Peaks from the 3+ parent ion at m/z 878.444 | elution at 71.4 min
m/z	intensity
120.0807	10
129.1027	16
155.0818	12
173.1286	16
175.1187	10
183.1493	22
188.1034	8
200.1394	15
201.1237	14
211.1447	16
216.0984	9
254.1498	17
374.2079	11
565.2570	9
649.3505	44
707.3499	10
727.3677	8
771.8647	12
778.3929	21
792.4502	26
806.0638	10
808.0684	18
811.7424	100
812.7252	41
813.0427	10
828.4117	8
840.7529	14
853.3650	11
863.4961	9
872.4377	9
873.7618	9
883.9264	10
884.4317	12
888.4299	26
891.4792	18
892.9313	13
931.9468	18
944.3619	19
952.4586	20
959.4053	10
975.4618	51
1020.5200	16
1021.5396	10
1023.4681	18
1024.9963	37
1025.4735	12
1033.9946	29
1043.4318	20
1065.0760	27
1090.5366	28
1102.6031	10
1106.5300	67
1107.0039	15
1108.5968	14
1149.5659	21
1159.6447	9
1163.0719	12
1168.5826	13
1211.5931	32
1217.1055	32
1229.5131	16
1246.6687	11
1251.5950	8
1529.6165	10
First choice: LSPGVIYHC(+57.02)DLTKEELEPMVFR
P(correct): 99%
PTMs: carbamidomethylation on C9 | Explained intensity: 39% | Organism: Mus musculus | Measured neutral mass: 2632.310 Da | Peptide ends: one end was not made by the enzyme | Order not fixed by the main ion series: G4-V5, C9-K13, P18-F21
Annotated peaks: y1+ = 175.12, y5+ = 649.35, y6+ = 778.39, y7+ = 891.48, y8+ = 1020.52, y9+ = 1149.57, y14++ = 883.93, y15++ = 952.46, y16++ = 1033.99, y17++ = 1090.54, y19++ = 1168.58, y20++ = 1217.11, y20+++ = 811.74, y21+++ = 840.75, b2+ = 201.12, y16-NH3++ = 1025.47, a2+ = 173.13, precursor-H2O+++ = 872.44, int. PGV = 254.15, immonium F = 120.08, y14++ isotope = 884.43

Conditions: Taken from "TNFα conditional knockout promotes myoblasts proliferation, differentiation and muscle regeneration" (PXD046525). The sample is from Mus musculus. The sample: material: primary myoblasts; genotype: floxed control (Tnf flox); time: 2 days differentiation; extract: cytoplasmic protein fraction. The enzyme used for digestion was trypsin. These are HCD spectra acquired on Orbitrap Exploris 480.